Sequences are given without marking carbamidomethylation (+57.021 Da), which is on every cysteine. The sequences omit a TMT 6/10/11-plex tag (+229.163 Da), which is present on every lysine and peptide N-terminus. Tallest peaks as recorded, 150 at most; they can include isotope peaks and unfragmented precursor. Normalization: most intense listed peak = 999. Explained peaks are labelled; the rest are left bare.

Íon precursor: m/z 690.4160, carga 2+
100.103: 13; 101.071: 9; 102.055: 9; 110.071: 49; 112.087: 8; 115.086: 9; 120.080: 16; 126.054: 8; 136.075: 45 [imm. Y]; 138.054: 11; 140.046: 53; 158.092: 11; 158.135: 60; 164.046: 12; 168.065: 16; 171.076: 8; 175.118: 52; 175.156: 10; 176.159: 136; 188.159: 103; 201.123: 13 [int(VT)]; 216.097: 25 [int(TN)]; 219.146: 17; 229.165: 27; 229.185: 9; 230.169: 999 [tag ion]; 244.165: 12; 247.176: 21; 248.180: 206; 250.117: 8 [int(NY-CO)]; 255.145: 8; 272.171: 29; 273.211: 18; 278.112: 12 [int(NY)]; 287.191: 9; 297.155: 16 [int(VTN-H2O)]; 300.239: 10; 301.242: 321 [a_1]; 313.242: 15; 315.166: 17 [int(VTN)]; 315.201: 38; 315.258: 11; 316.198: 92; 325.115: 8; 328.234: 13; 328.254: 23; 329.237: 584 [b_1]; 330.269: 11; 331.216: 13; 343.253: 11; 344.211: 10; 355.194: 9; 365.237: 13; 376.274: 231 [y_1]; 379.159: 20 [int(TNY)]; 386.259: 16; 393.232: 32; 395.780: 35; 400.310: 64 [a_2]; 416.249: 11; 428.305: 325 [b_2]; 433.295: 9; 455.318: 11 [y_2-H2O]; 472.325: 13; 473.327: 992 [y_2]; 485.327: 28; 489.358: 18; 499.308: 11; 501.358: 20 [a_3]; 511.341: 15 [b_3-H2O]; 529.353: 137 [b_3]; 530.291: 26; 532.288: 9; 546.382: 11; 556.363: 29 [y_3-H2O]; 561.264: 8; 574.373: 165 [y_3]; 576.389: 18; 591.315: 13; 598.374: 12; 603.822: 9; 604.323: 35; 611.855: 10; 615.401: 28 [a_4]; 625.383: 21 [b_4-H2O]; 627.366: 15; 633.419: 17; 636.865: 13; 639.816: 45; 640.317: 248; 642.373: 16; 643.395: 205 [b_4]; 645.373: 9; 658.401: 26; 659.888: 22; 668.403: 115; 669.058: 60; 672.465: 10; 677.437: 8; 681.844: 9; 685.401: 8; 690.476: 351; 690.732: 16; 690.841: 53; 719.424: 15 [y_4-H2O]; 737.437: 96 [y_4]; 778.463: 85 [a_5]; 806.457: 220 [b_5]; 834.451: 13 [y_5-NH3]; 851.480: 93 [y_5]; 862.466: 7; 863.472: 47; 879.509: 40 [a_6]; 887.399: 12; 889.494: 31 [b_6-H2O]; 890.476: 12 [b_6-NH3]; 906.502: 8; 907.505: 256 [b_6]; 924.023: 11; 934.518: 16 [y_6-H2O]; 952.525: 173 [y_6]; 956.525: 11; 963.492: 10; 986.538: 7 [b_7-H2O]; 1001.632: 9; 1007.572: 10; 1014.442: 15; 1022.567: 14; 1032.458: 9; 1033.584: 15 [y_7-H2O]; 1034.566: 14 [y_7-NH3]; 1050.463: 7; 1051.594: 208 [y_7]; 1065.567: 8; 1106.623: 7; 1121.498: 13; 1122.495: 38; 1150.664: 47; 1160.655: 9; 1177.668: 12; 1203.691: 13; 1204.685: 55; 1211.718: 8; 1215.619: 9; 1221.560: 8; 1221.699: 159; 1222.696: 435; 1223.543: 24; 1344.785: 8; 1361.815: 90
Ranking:
1) VVTNYTPK	secure
Modifications: only the fixed ones | Molecular formula: C58[13C]8H108N12[15N]2O17 | Calculated mass: 1378.8226 Da | Mass error: -3.7 ppm | Explained intensity: 60% | Protein match: Uncharacterized protein (NEMVEDRAFT_v1g216943, A7SSV7) | Observed mass: 1378.817 Da

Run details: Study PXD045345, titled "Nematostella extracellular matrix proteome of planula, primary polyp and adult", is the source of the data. The sample was prepared from Nematostella vectensis. The sample: material: decellularized mesoglea (extracellular matrix). Proteolytic enzyme: trypsin. Measurements were performed with Q Exactive as the instrument.